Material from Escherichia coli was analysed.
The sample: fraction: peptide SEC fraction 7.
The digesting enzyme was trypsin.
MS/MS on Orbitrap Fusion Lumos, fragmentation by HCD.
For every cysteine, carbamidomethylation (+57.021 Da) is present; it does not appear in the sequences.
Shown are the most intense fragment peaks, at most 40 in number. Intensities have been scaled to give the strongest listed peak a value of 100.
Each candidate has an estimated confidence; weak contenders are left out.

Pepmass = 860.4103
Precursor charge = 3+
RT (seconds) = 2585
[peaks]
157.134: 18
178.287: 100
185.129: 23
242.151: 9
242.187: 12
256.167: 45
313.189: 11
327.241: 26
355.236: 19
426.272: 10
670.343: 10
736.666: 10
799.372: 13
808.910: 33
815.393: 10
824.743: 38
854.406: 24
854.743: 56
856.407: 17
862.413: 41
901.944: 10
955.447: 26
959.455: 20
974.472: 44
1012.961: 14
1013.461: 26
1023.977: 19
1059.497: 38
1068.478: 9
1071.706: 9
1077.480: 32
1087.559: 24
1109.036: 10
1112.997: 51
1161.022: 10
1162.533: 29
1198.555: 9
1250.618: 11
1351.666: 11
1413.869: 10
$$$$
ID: IAAVAEDGEP[Oxidation]CVTYIGADGAGHYVK, toss-up
Neutral mass: 2578.209 Da
Peak assignments: [(854.74, "precursor-17^3"), (1113.00, "y21^2"), (256.17, "b3"), (974.47, "y10"), (862.41, "y16^2"), (1077.48, "y20^2"), (1162.53, "y22^2"), (327.24, "a4"), (955.45, "y18^2"), (1013.46, "y19^2 isotope"), (854.41, "precursor-18^3"), (1087.56, "y11"), (185.13, "b2"), (355.24, "b4"), (157.13, "a2"), (856.41, "b9"), (1012.96, "y19^2"), (1351.67, "y13"), (313.19, "internal AAVA"), (1250.62, "y12"), (426.27, "b5"), (670.34, "b7"), (1068.48, "y20-18^2"), (242.15, "internal AAV")]